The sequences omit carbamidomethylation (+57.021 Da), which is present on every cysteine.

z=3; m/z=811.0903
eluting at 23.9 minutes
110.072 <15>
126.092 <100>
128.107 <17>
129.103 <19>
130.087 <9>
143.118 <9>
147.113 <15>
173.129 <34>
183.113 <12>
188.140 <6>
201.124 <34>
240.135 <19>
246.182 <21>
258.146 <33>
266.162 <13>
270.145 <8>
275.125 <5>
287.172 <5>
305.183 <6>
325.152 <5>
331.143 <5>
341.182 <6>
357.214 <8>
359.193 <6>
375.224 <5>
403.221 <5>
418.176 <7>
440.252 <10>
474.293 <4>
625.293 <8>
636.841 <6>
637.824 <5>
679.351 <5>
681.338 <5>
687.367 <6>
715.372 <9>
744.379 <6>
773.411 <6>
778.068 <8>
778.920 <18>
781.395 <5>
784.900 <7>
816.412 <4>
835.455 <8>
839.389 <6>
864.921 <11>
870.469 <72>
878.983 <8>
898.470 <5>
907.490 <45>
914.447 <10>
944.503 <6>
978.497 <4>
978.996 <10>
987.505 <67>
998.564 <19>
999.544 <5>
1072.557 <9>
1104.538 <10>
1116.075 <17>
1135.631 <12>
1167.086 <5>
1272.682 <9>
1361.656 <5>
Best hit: VTSK[+42.0106]CGSLGNIHHKPGGGQVEVK
Estimated confidence: good
Modified residues: acetylation on K4
Elemental formula: C103H171N33O33S
Calculated monoisotopic mass: 2430.2438 Da
Error: +2.2 ppm
Protein match: Microtubule-associated protein tau (MAPT, P10636)
Location: 635-657
Species: Homo sapiens
Observed mass: 2430.249 Da
Labelled peaks: 110.072 -> Imm-H, 126.092 -> Imm-K(ac)-NH3, 129.103 -> y1-H2O, 130.087 -> y1-NH3, 143.118 -> Imm-K(ac), 147.113 -> y1, 173.129 -> a2, 183.113 -> b2-H2O, 201.124 -> b2, 240.135 -> int SK[+42.0106]-H2O, 246.182 -> y2, 258.146 -> int SK[+42.0106], 266.162 -> int HK, 270.145 -> b3-H2O, 275.125 -> int HH, 331.143 -> int K[+42.0106]C, 341.182 -> int TSK[+42.0106]-H2O, 357.214 -> y3-H2O, 359.193 -> int TSK[+42.0106], 375.224 -> y3, 403.221 -> int HHK, 418.176 -> int SK[+42.0106]C, 440.252 -> b4-H2O, 474.293 -> y4, 636.841 -> y12^2, 715.372 -> y20^3, 773.411 -> y8, 778.068 -> y22^3, 778.920 -> y15^2, 781.395 -> b14^2, 835.455 -> y16^2, 870.469 -> y9, 878.983 -> y17^2, 907.490 -> y18^2, 914.447 -> b9-H2O, 978.497 -> y19-H2O^2, 978.996 -> y19-NH3^2, 987.505 -> y19^2, 998.564 -> y10, 1072.557 -> y20^2, 1116.075 -> y21^2, 1135.631 -> y11, 1272.682 -> y12

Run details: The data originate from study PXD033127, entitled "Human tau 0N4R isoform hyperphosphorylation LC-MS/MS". Organism(s): Homo sapiens. Conditions of this sample: material: recombinant tau 0N4R protein; genotype: wild type tau; treatment: PKA then GSK-3beta phosphorylation. For digestion, trypsin was used. What were the spectra measured on? Q Exactive.